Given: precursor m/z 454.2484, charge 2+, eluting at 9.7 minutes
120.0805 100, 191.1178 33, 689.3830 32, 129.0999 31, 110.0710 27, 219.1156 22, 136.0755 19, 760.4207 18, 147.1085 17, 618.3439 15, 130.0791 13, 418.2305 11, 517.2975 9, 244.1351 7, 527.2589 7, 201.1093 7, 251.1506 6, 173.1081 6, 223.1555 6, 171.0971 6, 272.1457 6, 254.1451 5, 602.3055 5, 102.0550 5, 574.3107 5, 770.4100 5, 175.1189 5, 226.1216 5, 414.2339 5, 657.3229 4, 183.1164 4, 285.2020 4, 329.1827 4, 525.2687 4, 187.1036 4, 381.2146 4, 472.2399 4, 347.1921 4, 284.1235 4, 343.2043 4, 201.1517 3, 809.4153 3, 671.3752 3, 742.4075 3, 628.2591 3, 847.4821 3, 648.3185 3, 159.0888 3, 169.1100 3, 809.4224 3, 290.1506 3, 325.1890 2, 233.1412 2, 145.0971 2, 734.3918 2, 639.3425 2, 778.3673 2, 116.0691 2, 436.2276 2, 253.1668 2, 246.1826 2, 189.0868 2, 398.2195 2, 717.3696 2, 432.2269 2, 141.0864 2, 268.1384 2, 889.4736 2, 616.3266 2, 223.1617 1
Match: FAATVAEAK (prob. 0.99)
Mods: none
Chemical formula: C41H66N10O13
Monoisotopic mass: 906.4811 Da
Error: +1.3 ppm
Bond coverage: 6 of 8
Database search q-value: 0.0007
Observed mass: 906.482 Da
Cleavage: one end was not made by the enzyme
Stretches of unproven order: E7-K9
Peak identities:
y(3)	347.1921
y(4)	418.2305
y(5)	517.2975
y(6)	618.3439
y(7)	689.3830
y(8)	760.4207
b(2)	219.1156
b(3)	290.1506
y(3)-H2O	329.1827
y(7)-H2O	671.3752
y(8)-H2O	742.4075
a(2)	191.1178
immonium E	102.0550
immonium F	120.0805

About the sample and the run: The sample was digested using trypsin.